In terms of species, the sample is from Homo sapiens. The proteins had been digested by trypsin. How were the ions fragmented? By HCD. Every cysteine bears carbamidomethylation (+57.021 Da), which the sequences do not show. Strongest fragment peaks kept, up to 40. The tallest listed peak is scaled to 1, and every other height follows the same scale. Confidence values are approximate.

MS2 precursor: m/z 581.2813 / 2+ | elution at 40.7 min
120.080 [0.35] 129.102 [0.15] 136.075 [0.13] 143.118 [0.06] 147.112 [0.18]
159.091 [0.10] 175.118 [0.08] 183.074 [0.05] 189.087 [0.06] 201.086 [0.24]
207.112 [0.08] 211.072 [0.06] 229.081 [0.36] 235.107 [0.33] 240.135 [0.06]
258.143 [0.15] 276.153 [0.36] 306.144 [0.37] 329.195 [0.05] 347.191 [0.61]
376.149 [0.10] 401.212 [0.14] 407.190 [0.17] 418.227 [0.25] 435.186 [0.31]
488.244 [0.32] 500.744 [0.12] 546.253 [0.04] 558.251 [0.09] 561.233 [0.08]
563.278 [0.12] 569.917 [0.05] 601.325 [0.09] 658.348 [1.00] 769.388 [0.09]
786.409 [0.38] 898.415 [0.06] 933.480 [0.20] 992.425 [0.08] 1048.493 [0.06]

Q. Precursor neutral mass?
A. 1160.548 Da, calculated as (m/z − 1.00728) × 2.

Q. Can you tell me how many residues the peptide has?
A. Its length is 10 residues.

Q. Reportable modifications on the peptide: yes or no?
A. Yes. Modification list: acetylation on the N-terminus.

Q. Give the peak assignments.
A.
  120.08 imm. F
  175.12 y1
  201.09 a2
  211.07 b2-18
  229.08 b2
  240.14 int(GIS-18)
  258.14 int(GIS)
  376.15 b3
  401.21 y3
  488.24 y4
  561.23 b5
  601.33 y5
  658.35 y6
  769.39 y7-17
  786.41 y7
  933.48 y8
  1048.49 y9

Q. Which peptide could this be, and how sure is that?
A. (ac)-ADFQGISPER
Confidence: 99%

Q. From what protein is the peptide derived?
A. Dolichyl-diphosphooligosaccharide--protein glycosyltransferase subunit DAD1 (DAD1, P61803), residues 83 to 92.